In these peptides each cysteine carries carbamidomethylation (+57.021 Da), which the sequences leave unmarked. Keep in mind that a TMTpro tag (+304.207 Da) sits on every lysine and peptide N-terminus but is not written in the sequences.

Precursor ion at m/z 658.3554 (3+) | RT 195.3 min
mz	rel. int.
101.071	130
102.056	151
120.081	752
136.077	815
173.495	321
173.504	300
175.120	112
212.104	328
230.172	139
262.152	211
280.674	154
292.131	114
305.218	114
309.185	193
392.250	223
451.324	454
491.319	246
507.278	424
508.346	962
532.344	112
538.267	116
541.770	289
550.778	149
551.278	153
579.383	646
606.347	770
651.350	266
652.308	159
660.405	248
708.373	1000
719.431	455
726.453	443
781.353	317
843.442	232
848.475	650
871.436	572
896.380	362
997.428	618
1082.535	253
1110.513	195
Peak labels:
451.324 → y1
508.346 → y2
579.383 → y3
726.453 → y4
392.250 → b1
491.319 → b2
651.350 → b3
708.373 → b4
871.436 → b5
1082.535 → b7-18
843.442 → a5
292.131 → int(YQ)
101.071 → immonium Q
120.081 → immonium F
136.077 → immonium Y
305.218 → intact tag
Possible peptides: {"SVCGYQTFFAGK": "99%"}
PTMs: only the fixed ones; Formula: C78[13C]14H139N17[15N]4O24S; Mass error: +3.5 ppm; Explained intensity: 51%; Backbone bonds with an ion: 9 of 11; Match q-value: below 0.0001; From protein: N-acetylglucosamine-6-sulfatase (Gns, Q8BFR4); Protein positions: 130-141; Species: Mus musculus; Stretches of unproven order: Q6-F8

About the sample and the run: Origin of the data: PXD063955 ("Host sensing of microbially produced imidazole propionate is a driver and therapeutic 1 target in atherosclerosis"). The sample was obtained from Mus musculus. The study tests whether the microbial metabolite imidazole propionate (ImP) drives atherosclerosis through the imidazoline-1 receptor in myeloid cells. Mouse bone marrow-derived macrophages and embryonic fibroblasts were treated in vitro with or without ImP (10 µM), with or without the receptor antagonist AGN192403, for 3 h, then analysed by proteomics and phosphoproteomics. Cleaved with trypsin. Instrument used: Orbitrap Fusion. Fragmentation used: HCD.